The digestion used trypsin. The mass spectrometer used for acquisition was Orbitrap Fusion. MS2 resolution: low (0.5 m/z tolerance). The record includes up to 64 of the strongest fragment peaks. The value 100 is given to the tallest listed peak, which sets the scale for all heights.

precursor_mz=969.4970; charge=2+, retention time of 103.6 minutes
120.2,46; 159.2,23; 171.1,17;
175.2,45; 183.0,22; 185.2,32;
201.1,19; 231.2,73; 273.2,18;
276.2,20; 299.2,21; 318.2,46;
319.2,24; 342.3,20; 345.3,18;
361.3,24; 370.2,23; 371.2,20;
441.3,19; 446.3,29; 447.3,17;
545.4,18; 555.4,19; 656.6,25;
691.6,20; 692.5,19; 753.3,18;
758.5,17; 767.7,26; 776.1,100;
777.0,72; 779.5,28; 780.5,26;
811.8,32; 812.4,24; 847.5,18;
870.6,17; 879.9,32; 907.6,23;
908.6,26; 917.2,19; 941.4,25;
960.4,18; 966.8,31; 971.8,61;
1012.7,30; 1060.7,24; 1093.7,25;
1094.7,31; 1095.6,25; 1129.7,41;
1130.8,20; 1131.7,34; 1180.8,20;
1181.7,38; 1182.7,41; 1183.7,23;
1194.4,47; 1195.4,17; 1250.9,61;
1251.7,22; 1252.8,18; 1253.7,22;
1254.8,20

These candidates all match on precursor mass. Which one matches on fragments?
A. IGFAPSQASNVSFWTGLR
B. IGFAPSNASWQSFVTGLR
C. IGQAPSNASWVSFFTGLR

Answer B: IGFAPSNASWQSFVTGLR.

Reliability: secure
Identified fragments: 318.2: b3 | 120.2: imm(F) | 175.2: y1 | 446.3: y4 | 779.5: y7 | 1093.7: y9 | 361.3: a4 | 907.6: y8 | 159.2: imm(W) | 1180.8: y10 | 555.4: b6-H2O | 960.4: parent-H2O++ | 545.4: y5 | 345.3: y3 | 171.1: b2 | 758.5: b8